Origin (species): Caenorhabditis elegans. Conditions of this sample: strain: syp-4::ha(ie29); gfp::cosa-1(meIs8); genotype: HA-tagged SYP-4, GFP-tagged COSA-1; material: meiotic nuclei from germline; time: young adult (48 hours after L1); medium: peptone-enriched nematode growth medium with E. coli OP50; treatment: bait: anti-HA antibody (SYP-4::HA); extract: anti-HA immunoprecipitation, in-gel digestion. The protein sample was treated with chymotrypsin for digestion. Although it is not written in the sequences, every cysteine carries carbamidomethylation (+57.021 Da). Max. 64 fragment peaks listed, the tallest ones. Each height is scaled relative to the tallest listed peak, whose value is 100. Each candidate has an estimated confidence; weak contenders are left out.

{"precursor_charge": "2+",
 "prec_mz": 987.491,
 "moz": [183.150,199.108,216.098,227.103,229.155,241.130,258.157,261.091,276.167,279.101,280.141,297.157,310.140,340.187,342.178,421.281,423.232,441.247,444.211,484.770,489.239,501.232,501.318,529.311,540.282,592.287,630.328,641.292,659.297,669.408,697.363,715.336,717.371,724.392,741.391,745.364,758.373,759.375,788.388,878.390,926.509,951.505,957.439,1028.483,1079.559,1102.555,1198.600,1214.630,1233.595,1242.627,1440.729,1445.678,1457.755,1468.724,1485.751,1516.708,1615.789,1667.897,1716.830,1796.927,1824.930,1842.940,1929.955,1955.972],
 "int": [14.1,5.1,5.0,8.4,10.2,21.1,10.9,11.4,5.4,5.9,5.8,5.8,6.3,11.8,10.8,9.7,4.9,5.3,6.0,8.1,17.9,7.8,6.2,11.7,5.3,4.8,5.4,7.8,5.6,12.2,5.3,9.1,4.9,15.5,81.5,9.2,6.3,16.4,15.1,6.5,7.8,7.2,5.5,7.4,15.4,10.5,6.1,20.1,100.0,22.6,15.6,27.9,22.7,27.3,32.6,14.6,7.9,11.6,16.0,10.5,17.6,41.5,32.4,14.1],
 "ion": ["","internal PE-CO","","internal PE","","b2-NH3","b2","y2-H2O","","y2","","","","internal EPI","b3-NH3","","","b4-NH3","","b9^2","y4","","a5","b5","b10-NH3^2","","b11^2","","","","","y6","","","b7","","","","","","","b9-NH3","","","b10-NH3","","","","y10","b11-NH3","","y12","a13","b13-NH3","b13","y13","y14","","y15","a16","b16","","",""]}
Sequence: TRTVAPDARQYPEPIEM
ID confidence: firm
Elemental formula: C85H136N24O28S
Calculated mass: 1972.9677 Da
Matched intensity: 61%
Protein match: Vitellogenin-6 (vit-6, P18948)
Protein positions: 981-997
Species: Caenorhabditis elegans
Measured neutral mass: 1972.967 Da
Specificity: one end was not made by the enzyme